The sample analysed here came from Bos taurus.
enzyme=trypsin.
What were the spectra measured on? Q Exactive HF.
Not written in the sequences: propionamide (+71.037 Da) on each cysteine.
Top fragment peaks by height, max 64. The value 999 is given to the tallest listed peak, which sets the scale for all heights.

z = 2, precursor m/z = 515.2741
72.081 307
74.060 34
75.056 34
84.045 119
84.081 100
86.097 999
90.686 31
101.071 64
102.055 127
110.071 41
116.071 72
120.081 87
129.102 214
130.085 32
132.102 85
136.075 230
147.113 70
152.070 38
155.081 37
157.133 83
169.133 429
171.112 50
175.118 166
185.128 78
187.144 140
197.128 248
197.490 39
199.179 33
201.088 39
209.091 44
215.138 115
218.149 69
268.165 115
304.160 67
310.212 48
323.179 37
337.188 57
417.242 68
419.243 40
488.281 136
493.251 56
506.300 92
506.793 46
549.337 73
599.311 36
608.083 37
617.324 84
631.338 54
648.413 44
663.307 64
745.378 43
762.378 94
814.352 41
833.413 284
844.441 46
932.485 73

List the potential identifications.
PVAVEDIMR [very strong]

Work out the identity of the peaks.
immonium V 72.081; immonium E-H2O 84.045; immonium L/I 86.097; immonium E 102.055; a2 169.133; int(VA) 171.112; y1 175.118; b2 197.128; b3 268.165; y3 419.243; y5 663.307; y6 762.378; y7 833.413; y8 932.485

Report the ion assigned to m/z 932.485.
The ion y8 accounts for m/z 932.485: the last 8 residues (VAVEDIMR), charge 1+.